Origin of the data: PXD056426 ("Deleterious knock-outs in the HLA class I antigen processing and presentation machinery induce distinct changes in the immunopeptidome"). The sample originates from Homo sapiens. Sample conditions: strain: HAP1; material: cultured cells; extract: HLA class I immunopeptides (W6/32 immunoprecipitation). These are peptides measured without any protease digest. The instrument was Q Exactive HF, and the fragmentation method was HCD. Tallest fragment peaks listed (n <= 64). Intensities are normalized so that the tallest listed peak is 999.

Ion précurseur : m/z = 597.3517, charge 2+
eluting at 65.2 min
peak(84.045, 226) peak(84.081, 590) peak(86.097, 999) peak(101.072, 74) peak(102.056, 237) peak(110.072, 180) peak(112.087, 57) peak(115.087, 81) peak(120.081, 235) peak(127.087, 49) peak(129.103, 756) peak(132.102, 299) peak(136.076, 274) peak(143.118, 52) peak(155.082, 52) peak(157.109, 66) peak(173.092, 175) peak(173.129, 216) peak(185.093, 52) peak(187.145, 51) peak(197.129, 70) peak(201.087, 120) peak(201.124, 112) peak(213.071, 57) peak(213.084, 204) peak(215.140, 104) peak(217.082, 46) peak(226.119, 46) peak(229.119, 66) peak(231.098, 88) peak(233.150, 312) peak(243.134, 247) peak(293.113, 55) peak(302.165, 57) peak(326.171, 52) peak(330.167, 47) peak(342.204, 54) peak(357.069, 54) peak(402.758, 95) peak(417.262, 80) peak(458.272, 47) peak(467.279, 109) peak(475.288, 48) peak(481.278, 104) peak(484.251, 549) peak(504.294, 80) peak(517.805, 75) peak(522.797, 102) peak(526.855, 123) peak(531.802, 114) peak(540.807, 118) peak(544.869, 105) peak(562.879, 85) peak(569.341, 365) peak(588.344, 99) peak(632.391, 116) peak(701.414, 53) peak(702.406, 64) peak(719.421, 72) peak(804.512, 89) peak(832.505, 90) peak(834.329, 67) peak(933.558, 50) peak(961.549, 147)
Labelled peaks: 132.102: y1 +L; 233.150: y2 +T; 417.262: b3 +RLF; 504.294: b4 +S; 632.391: b5 +K; 719.421: b6 +S; 832.505: b7 +I; 961.549: b8 +E; 481.278: b8(2+); 531.802: b9(2+) +T; 215.140: y2-H2O; 701.414: b6-H2O; 522.797: b9-H2O(2+); 804.512: a7; 933.558: a8; 588.344: precursor-H2O(2+); 330.167: internal-SIE; 84.045: immonium E-H2O; 84.081: immonium K-NH3; 86.097: immonium L/I; 102.056: immonium E; 112.087: immonium R-NH3; 120.081: immonium F
Putative IDs:
#1 RLFSKSIETL | confident, 99%
Modifications: none
Elemental formula: C54H92N14O16
Precursor mass error: +6.1 ppm
Share of listed intensity explained: 45%
Backbone bonds with an ion: 7 of 9
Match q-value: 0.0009
Protein match: SUMO-activating enzyme subunit 2 (UBA2, Q9UBT2)
Residues: 320-329